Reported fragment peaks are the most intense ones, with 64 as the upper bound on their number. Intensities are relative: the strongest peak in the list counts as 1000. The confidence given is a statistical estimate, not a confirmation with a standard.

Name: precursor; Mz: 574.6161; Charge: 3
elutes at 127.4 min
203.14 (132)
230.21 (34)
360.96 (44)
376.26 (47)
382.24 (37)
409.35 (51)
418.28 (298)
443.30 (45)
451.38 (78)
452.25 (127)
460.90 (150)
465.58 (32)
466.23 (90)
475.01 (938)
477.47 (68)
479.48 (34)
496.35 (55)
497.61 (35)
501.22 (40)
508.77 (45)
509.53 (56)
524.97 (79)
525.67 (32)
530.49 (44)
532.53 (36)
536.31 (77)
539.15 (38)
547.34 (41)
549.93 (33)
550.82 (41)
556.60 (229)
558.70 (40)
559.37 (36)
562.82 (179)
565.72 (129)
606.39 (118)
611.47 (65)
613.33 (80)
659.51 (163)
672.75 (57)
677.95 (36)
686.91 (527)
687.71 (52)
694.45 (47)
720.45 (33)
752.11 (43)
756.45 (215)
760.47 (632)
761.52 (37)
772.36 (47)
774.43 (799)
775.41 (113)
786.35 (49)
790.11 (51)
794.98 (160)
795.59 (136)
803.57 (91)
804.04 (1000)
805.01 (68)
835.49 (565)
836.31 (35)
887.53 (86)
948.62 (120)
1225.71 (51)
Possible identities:
1. (+304.21)-ATENDIYNFFSP (99%)
Modified residues: a TMTpro tag on the N-terminus
Molecular formula: C73[13C]7H113N15[15N]2O25
Theoretical neutral mass: 1720.8269 Da
Share of listed intensity explained: 71%
Neutral mass: 1720.826 Da
Specificity: one end was not made by the enzyme
Matched peaks: 804.04: b11++ | 475.01: b6++ | 774.43: y6 | 760.47: b10++ | 835.49: b5 | 686.91: b9++ | 418.28: b5++ | 556.60: b7++ | 756.45: y6-H2O | 794.98: b11-H2O++ | 203.14: y2 | 948.62: b6 | 606.39: b3 | 775.41: y6 M+1 | 887.53: y7 | 613.33: b8++ | 477.47: b2 | 611.47: y5 | 1225.71: b8 | 376.26: b1 | 547.34: b7-H2O++ | 677.95: b9-H2O++ | 836.31: b5 M+1 | 720.45: b4

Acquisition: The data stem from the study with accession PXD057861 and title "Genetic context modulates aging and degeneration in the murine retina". Sample: Mus musculus. The proteins underwent trypsin digestion. The fragmentation method was CID, and the measurements were made on Orbitrap Eclipse. The fragment scans are low resolution (about ±0.5 m/z).